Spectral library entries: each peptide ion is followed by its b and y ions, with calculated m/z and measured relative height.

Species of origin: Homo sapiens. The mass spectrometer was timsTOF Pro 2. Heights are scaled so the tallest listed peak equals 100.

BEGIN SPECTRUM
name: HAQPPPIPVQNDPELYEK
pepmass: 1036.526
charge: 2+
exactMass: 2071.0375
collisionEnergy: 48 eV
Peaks
276.155 ... 98 (y2)
337.162 ... 54 (b3)
741.404 ... 71 (b7)
778.398 ... 50 (y6)
1065.584 ... 47 (b10)
1294.654 ... 47 (b12)
1331.648 ... 100 (y11)
END SPECTRUM

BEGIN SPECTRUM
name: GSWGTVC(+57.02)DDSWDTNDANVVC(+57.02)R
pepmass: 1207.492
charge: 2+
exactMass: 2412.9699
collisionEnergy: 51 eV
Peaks
335.150 ... 38 (y2)
647.329 ... 87 (y5)
718.366 ... 100 (y6)
863.335 ... 22 (b8)
1048.484 ... 42 (y9)
1163.511 ... 42 (y10)
1349.590 ... 94 (y11)
1436.622 ... 37 (y12)
END SPECTRUM

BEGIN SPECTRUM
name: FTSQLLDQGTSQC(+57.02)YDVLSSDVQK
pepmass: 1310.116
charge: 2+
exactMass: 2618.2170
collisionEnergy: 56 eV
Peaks
464.214 ... 96 (b4)
576.299 ... 64 (y5)
577.298 ... 54 (b5)
663.331 ... 100 (y6)
690.382 ... 53 (b6)
776.415 ... 61 (y7)
805.409 ... 40 (b7)
875.483 ... 29 (y8)
933.468 ... 22 (b8)
990.489 ... 41 (b9)
990.510 ... 18 (y9)
1091.537 ... 55 (b10)
1178.569 ... 34 (b11)
1306.627 ... 5 (b12)
1313.604 ... 61 (y11)
1528.695 ... 34 (y13)
END SPECTRUM

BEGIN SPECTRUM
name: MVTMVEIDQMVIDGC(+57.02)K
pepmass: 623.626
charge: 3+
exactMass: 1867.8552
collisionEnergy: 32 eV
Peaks
332.164 ... 100 (b3)
364.165 ... 46 (y3)
463.204 ... 78 (b4)
479.192 ... 93 (y4)
562.273 ... 63 (b5)
592.276 ... 67 (y5)
691.315 ... 68 (b6)
691.344 ... 47 (y6)
822.385 ... 56 (y7)
919.426 ... 36 (b8)
950.443 ... 43 (y8)
1065.470 ... 31 (y9)
1178.525 ... 32 (b10)
1178.554 ... 41 (y10)
END SPECTRUM

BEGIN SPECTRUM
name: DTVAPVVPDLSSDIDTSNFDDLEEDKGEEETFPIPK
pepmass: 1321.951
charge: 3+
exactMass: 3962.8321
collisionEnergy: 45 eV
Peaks
316.150 ... 45 (b3)
387.187 ... 100 (b4)
484.240 ... 39 (b5)
583.309 ... 71 (b6)
637.835 ... 48 (y11++)
682.377 ... 97 (b7)
695.348 ... 53 (y12++)
831.461 ... 48 (y7)
894.457 ... 37 (b9)
960.504 ... 51 (y8)
1007.541 ... 27 (b10)
1094.573 ... 24 (b11)
1181.605 ... 33 (b12)
1278.069 ... 17 (y22++)
1641.738 ... 22 (y29++)
1647.775 ... 19 (y14)
END SPECTRUM

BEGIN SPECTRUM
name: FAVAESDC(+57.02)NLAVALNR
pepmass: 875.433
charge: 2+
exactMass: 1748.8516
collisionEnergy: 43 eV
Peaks
219.113 ... 52 (b2)
289.162 ... 94 (y2)
318.181 ... 100 (b3)
389.218 ... 39 (b4)
402.246 ... 44 (y3)
473.283 ... 81 (y4)
518.261 ... 35 (b5)
572.352 ... 67 (y5)
605.293 ... 27 (b6)
643.389 ... 57 (y6)
720.320 ... 35 (b7)
756.473 ... 56 (y7)
870.516 ... 42 (y8)
880.351 ... 46 (b8)
1030.546 ... 58 (y9)
1107.478 ... 45 (b10)
1145.573 ... 54 (y10)
1178.515 ... 15 (b11)
1232.605 ... 83 (y11)
1277.583 ... 22 (b12)
1361.648 ... 55 (y12)
1432.685 ... 21 (y13)
END SPECTRUM

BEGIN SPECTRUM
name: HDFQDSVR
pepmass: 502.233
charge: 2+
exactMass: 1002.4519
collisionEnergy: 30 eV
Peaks
253.093 ... 26 (b2)
361.219 ... 31 (y3)
400.162 ... 12 (b3)
476.246 ... 13 (y4)
528.220 ... 23 (b4)
604.305 ... 37 (y5)
643.247 ... 14 (b5)
730.279 ... 22 (b6)
751.373 ... 100 (y6)
866.400 ... 88 (y7)
END SPECTRUM

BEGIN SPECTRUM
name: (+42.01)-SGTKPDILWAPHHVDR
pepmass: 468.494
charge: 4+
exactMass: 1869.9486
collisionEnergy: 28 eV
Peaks
290.146 ... 40 (y2)
380.696 ... 93 (y6++)
389.214 ... 36 (y3)
526.273 ... 43 (y4)
628.294 ... 100 (b6)
741.378 ... 57 (b7)
760.385 ... 40 (y6)
831.422 ... 55 (y7)
1017.501 ... 23 (y8)
END SPECTRUM

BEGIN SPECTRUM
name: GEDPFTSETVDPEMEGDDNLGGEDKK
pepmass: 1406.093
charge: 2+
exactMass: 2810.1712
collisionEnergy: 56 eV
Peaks
275.208 ... 94 (y2)
390.235 ... 100 (y3)
546.219 ... 75 (b5)
633.320 ... 96 (y6)
734.299 ... 98 (b7)
860.447 ... 39 (y8)
975.474 ... 49 (y9)
1178.485 ... 54 (b11)
1275.538 ... 90 (b12)
1407.606 ... 98 (y13)
END SPECTRUM

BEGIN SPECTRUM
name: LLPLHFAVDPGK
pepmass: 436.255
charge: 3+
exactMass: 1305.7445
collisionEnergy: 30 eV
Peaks
301.187 ... 100 (y3)
416.214 ... 76 (y4)
492.269 ... 78 (y9++)
515.282 ... 24 (y5)
540.795 ... 57 (y10++)
586.320 ... 39 (y6)
733.388 ... 33 (y7)
870.447 ... 37 (y8)
END SPECTRUM

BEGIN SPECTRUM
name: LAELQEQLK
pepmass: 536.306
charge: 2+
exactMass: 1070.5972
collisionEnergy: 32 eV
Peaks
314.171 ... 53 (b3)
427.255 ... 96 (b4)
517.298 ... 49 (y4)
645.357 ... 74 (y5)
758.441 ... 63 (y6)
887.483 ... 61 (y7)
958.520 ... 100 (y8)
END SPECTRUM